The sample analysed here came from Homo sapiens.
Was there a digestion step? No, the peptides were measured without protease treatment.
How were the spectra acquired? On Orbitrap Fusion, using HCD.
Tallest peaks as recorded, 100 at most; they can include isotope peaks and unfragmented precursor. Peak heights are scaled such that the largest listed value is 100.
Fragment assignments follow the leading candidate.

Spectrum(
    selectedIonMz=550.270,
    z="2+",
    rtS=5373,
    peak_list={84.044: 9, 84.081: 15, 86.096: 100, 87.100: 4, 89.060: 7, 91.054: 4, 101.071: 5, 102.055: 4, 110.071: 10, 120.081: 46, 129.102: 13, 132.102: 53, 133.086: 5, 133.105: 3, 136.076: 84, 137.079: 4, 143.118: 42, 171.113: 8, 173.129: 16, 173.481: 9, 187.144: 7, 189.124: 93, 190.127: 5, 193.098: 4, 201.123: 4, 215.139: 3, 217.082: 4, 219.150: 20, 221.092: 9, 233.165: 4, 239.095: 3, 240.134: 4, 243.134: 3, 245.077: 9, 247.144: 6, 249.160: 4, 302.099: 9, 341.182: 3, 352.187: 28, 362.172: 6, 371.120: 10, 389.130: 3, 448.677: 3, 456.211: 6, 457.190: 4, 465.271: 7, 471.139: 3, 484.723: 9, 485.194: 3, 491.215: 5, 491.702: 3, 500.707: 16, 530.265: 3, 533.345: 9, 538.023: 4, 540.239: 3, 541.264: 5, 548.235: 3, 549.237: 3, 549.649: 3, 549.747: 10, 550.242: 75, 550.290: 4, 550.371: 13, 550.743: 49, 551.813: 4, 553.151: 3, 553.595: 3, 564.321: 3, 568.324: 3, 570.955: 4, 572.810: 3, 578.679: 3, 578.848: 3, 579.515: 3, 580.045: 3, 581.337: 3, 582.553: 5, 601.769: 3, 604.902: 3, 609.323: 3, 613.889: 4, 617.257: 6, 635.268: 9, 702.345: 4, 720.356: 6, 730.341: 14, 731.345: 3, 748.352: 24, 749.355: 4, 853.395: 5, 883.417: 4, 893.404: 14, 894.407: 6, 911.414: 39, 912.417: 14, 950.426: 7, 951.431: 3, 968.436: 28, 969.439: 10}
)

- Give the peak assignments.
  y1 at 132.10 | y2 at 189.12 | y3 at 352.19 | y4 at 465.27 | y6 at 609.32 | y8 at 853.40 | b2 at 247.14 | b3 at 362.17 | b4 at 491.22 | b5 at 548.24 | b6 at 635.27 | b7 at 748.35 | b8 at 911.41 | b9 at 968.44 | y2-H2O at 171.11 | y7-H2O at 720.36 | b6-H2O at 617.26 | b7-H2O at 730.34 | b8-H2O at 893.40 | b9-H2O at 950.43 | a2 at 219.15 | a8 at 883.42 | precursor-H2O(2+) at 541.26 | internal-SL-CO at 173.13 | internal-YG-CO at 193.10 | internal-SL at 201.12 | internal-DE-CO at 217.08 | internal-YG at 221.09 | internal-DE at 245.08 | internal-DEG at 302.10 | internal-DEGS at 389.13 | E-H2O immonium at 84.04 | L/I immonium at 86.10 | E immonium at 102.06 | F immonium at 120.08 | Y immonium at 136.08 | L/I immonium iso1 at 87.10 | y1 iso1 at 133.11 | Y immonium iso1 at 137.08 | y2 iso1 at 190.13 | b7-H2O iso1 at 731.35 | b7 iso1 at 749.36 | b8-H2O iso1 at 894.41 | b8 iso1 at 912.42 | b9-H2O iso1 at 951.43 | b9 iso1 at 969.44

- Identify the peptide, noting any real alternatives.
    FVDEGSLYGL 0.99

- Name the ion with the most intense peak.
  The peak at m/z 86.096 is L/I immonium: the immonium ion of leucine or isoleucine.

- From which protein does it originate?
  U3 small nucleolar RNA-associated protein 18 homolog (UTP18, Q9Y5J1), residues 420 to 429.

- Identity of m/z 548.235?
  m/z 548.235 is assigned as b5, that is, the first 5 residues (FVDEG), charge 1+.